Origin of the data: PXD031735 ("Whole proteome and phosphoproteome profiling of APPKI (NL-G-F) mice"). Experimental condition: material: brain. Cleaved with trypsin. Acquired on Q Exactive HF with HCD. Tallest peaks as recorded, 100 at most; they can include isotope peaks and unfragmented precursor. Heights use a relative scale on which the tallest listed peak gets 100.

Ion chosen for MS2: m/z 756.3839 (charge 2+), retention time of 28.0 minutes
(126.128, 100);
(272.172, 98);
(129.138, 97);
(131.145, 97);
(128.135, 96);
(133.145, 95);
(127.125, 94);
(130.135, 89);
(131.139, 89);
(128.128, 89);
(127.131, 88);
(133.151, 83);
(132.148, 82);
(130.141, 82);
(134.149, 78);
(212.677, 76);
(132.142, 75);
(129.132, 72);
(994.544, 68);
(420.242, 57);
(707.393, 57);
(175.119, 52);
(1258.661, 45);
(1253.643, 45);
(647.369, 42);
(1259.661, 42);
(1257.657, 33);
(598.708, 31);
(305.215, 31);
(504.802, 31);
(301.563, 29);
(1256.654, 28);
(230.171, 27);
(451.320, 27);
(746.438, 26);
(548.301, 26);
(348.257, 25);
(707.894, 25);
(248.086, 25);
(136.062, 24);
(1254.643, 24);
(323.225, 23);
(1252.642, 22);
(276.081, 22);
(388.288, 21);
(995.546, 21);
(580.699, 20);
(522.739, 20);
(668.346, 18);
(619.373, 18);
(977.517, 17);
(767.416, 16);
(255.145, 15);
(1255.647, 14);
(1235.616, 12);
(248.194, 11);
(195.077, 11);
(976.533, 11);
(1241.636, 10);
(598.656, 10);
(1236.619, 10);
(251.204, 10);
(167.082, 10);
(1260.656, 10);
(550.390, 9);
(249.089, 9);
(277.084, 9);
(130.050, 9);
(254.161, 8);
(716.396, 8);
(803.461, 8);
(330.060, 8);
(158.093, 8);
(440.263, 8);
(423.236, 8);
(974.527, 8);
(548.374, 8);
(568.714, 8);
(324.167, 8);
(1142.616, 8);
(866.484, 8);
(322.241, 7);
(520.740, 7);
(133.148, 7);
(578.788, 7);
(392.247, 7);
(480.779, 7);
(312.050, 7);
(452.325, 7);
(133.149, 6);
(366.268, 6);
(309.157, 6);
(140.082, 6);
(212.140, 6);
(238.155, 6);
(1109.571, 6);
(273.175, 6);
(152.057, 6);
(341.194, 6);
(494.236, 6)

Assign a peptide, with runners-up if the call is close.
[+304.2071]-DQVVGGNVS[+79.9663]PR
Confidence in the match: 99%
Other contenders: none

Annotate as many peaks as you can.
| m/z | ion |
|---|---|
| 126.128 | reporter ion |
| 127.125 | reporter ion |
| 127.131 | reporter ion |
| 128.128 | reporter ion |
| 128.135 | reporter ion |
| 129.132 | reporter ion |
| 129.138 | reporter ion |
| 130.135 | reporter ion |
| 130.141 | reporter ion |
| 131.139 | reporter ion |
| 131.145 | reporter ion |
| 132.142 | reporter ion |
| 132.148 | reporter ion |
| 133.145 | reporter ion |
| 133.148 | reporter ion |
| 133.149 | reporter ion |
| 133.151 | reporter ion |
| 134.149 | reporter ion |
| 158.093 | y1-NH3 |
| 175.119 | y1 |
| 254.161 | y2-H2O |
| 255.145 | y2-NH3 |
| 272.172 | y2 |
| 273.175 | y2 M+1 |
| 305.215 | intact tag |
| 341.194 | y3-H3PO4 |
| 392.247 | a1 |
| 420.242 | b1 |
| 440.263 | y4-H3PO4 |
| 548.301 | b2 |
| 619.373 | a3 |
| 647.369 | b3 |
| 668.346 | y7-H3PO4 |
| 707.393 | precursor-H3PO4^2 |
| 707.894 | precursor-H3PO4^2 M+1 |
| 746.438 | b4 |
| 767.416 | y8-H3PO4 |
| 803.461 | b5 |
| 866.484 | y9-H3PO4 |
| 974.527 | b7 |
| 994.544 | y10-H3PO4 |
| 995.546 | y10-H3PO4 M+1 |
| 1142.616 | b9-H3PO4 |